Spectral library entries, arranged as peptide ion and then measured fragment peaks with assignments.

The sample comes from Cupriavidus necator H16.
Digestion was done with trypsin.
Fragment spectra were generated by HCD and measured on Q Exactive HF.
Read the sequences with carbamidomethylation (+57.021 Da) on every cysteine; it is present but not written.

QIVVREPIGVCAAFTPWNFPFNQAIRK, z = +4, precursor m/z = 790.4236
224.139 / 757 b2-H2O
230.113 / 2659
232.075 / 972 internal CA
242.150 / 1165 b2
244.165 / 842
256.144 / 981 internal PW-CO
284.139 / 1332 internal PW
301.150 / 2172
303.112 / 1929 internal CAA
303.214 / 900 y2
398.182 / 2527 internal PWN
487.283 / 2351 y8(2+)
537.327 / 807 b10-H2O(2+)
545.251 / 771 internal PWNF
560.817 / 977 y9(2+)
617.343 / 1047 b11-H2O(2+)
636.313 / 748
652.859 / 1395 b12-H2O(2+)
688.380 / 2101 b13-H2O(2+)
708.404 / 1633 b6-NH3
729.438 / 851 y6
750.893 / 834 y12-NH3(2+)
751.385 / 806
759.404 / 7920 y12(2+)
785.923 / 726 precursor-H2O(4+)
786.171 / 1168 precursor-NH3(4+)
786.424 / 1112 precursor-NH3(4+) M+1
803.434 / 1109
809.928 / 2734 y13(2+)
812.437 / 1926 b15-H2O(2+)
823.409 / 869
845.461 / 780
876.507 / 876 y7
879.954 / 1555
883.461 / 1426 y14(2+)
915.473 / 3113
918.542 / 1530 b8-NH3
918.979 / 1898 y15(2+)
919.468 / 1753
935.569 / 844 b8
940.490 / 643
954.499 / 1931 y16(2+)
956.533 / 720 y8-NH3
970.992 / 1120
973.185 / 832 y25(3+)
973.559 / 10000 y8
973.849 / 1157
975.563 / 5986 b9-NH3
979.501 / 2681
992.592 / 1642 b9
1011.024 / 837 b18-H2O(2+)
1034.515 / 2164 y17(2+)
1036.041 / 2296
1046.639 / 668
1063.661 / 657 a10
1071.563 / 4236
1074.634 / 2664 b10-NH3
1091.657 / 1310 b10
1120.626 / 2825 y9
1234.668 / 2668 y10
1400.736 / 760 y24-H2O(2+)
1420.746 / 746 y11
1517.801 / 4785 y12
1618.853 / 721 y13
Match confidence: 0.99